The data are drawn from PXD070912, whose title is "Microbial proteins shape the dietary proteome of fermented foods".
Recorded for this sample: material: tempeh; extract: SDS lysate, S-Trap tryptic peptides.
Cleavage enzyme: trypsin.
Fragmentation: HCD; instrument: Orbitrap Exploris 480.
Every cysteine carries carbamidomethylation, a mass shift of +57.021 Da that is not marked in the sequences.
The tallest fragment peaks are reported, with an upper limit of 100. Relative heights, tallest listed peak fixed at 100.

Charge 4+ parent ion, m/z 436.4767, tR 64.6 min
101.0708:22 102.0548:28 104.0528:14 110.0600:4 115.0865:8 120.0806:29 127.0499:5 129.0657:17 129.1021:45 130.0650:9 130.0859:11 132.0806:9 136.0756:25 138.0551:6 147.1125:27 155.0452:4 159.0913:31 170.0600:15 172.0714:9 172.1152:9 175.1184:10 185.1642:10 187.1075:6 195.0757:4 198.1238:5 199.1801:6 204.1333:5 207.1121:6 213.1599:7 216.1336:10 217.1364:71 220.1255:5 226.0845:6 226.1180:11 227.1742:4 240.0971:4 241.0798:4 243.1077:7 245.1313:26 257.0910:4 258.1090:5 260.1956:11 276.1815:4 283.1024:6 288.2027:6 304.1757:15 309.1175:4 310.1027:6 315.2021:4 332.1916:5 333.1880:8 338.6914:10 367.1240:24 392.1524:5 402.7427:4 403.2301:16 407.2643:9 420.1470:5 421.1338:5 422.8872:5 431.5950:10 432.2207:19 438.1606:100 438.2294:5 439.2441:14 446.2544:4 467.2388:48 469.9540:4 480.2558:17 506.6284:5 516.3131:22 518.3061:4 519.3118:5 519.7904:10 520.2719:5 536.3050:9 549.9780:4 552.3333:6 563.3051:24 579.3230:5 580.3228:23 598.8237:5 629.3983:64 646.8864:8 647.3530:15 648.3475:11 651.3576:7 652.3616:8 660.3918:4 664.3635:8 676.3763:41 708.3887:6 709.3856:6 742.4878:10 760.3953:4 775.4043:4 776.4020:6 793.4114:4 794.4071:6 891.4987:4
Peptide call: RFYLAGNQEQEFLK
P(correct): 99%
PTMs: none
Elemental formula: C80H119N21O23
Monoisotopic mass: 1741.8788 Da
Error: -0.6 ppm
Intensity explained: 30%
Backbone bonds with an ion: 10 of 13
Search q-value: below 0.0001
Measured neutral mass: 1741.878 Da
Residues whose order the peaks leave open: R1-F2, G6-Q8
Interpreted peaks:
* 147.1125 = y(1)+
* 260.1956 = y(2)+
* 407.2643 = y(3)+
* 204.1333 = y(3)++
* 536.3050 = y(4)+
* 664.3635 = y(5)+
* 793.4114 = y(6)+
* 304.1757 = b(2)+
* 467.2388 = b(3)+
* 580.3228 = b(4)+
* 651.3576 = b(5)+
* 129.1021 = y(1)-H2O+
* 130.0859 = y(1)-NH3+
* 775.4043 = y(6)-H2O+
* 276.1815 = a(2)+
* 439.2441 = a(3)+
* 432.2207 = parent-NH3++++
* 243.1077 = internal AGN
* 101.0708 = Imm-Q
* 102.0548 = Imm-E
* 120.0806 = Imm-F
* 136.0756 = Imm-Y